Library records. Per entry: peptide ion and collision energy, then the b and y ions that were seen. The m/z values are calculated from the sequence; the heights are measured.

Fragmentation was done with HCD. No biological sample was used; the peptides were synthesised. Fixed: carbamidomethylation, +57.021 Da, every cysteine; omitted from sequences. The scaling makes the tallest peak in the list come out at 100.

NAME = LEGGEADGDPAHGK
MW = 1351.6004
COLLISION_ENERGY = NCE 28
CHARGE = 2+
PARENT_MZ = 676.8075
#Mass;Int.;assignment
147.113;8;y1
204.134;26;y2
243.134;69;b2
300.155;12;b3
341.193;17;y3
486.219;15;b5
509.283;98;y5
555.744;100;y12++
557.257;10;b6
620.265;36;y13++
624.310;9;y6
672.284;11;b7
681.331;32;y7
796.358;53;y8
844.332;30;b9
867.396;76;y9
1053.460;18;y11
1110.481;96;y12
1149.481;11;b12
1239.524;10;y13

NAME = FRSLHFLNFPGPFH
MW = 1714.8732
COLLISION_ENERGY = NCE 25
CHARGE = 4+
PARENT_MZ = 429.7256
#Mass;Int.;assignment
156.077;27;y1
277.640;34;y5++
303.145;5;y2
321.180;11;b5++
394.714;24;b6++
400.198;20;y3
451.256;26;b7++
457.219;34;y4
504.293;3;b4
508.277;100;b8++
554.272;32;y5
581.811;22;b9++
641.352;16;b5
788.420;6;b6
1015.547;3;b8

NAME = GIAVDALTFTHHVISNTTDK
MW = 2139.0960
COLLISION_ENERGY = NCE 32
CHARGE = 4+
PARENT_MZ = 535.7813
#Mass;Int.;assignment
147.113;7;y1
171.113;73;b2
242.150;11;b3
262.140;8;y2
341.218;1;b4
363.187;7;y3
439.235;1;y8++
456.245;1;b5
464.235;4;y4
467.237;1;y12+++
500.920;3;y13+++
507.764;6;y9++
527.282;3;b6
538.614;3;y14+++
562.293;3;y15+++
576.294;13;y10++
578.278;4;y5
600.636;5;y16+++
626.818;15;y11++
633.658;5;y17+++
640.366;1;b7
657.337;4;y18+++
665.310;20;y6
700.352;27;y12++
750.876;74;y13++
778.394;19;y7
807.418;33;y14++
842.936;30;y15++
877.463;13;y8
900.450;100;y16++
949.984;2;y17++
997.503;1;b19++
1014.521;16;y9
1151.580;5;y10
1252.628;3;y11
1399.696;1;y12
1500.744;1;y13

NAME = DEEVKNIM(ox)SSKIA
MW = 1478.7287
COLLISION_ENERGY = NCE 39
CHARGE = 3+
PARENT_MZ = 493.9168
#Mass;Int.;assignment
203.139;29;y2
245.077;100;b2
331.234;16;y3
374.119;33;b3
418.266;10;y4
473.188;10;b4
504.281;13;y9++
505.298;19;y5
553.816;4;y10++
652.333;14;y6
715.326;15;b6
765.417;5;y7
828.410;4;b7
879.460;10;y8
1007.555;3;y9

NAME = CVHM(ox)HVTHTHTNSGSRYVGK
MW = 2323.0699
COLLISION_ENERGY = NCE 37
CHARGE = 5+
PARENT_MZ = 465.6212
#Mass;Int.;assignment
147.113;60;y1
204.134;100;y2
237.138;52;y6+++
397.165;75;b3
427.230;38;y8++
484.251;44;y9++
594.299;43;y16+++
603.305;53;y11++
653.829;56;y12++
766.421;74;y7
853.453;83;y8
967.496;46;y9
1068.543;58;y10

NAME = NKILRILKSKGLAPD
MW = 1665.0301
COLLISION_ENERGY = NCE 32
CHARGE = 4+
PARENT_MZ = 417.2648
#Mass;Int.;assignment
134.045;14;y1
231.098;100;y2
243.145;12;b2
356.229;9;b3
426.295;8;b7++
455.642;8;b12+++
479.321;73;b13+++
597.906;78;b10++
682.959;6;b12++
979.677;4;b8

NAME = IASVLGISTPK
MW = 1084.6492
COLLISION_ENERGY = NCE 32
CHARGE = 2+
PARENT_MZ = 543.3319
#Mass;Int.;assignment
147.113;3;y1
185.128;58;b2
244.166;40;y2
272.160;22;b3
273.168;1;y5++
345.213;13;y3
358.221;5;y7++
371.229;13;b4
407.755;1;y8++
432.245;16;y4
451.271;1;y9++
484.313;1;b5
541.334;2;b6
545.329;8;y5
602.351;82;y6
715.435;80;y7
814.503;18;y8
901.535;100;y9
972.572;41;y10

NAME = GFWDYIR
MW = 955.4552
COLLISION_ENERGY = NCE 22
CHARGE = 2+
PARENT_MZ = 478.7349
#Mass;Int.;assignment
175.119;5;y1
205.097;28;b2
288.203;5;y2
376.690;50;y5++
391.176;5;b3
450.224;5;y6++
451.266;15;y3
506.203;2;b4
566.293;45;y4
669.267;1;b5
752.373;100;y5
782.351;1;b6

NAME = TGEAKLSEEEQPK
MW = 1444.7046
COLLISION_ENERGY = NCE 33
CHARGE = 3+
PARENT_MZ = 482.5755
#Mass;Int.;assignment
147.113;6;y1
159.076;45;b2
244.166;56;y2
288.119;8;b3
344.187;1;b7++
359.156;3;b4
372.224;5;y3
408.709;1;b8++
487.251;3;b5
501.267;14;y4
544.285;24;y9++
579.804;46;y10++
600.335;3;b6
630.309;23;y5
644.325;23;y11++
650.307;1;b12++
672.836;100;y12++
687.367;4;b7
759.352;12;y6
816.410;2;b8
846.384;44;y7
945.452;1;b9
959.468;34;y8
1087.563;3;y9
1158.600;1;y10

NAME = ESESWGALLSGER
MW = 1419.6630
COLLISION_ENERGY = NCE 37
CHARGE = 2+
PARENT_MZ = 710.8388
#Mass;Int.;assignment
175.119;27;y1
217.082;23;b2
304.162;2;y2
346.124;5;b3
361.183;13;y3
433.157;2;b4
448.215;34;y4
561.299;31;y5
646.318;1;y12++
674.383;29;y6
676.257;1;b6
745.420;20;y7
747.294;1;b7
802.442;100;y8
988.521;25;y9
1075.553;21;y10
1204.596;4;y11
1291.628;1;y12

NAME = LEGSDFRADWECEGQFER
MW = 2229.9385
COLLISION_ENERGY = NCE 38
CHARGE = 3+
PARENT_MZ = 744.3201
#Mass;Int.;assignment
175.119;100;y1
226.119;25;y3++
243.134;46;b2
300.155;26;b3
304.162;16;y2
387.187;15;b4
451.230;19;y3
636.310;54;y5
765.353;14;y6
865.373;83;y13++
925.383;44;y7
994.913;45;y16++
1059.435;26;y17++
1240.505;36;y9
1426.569;15;y11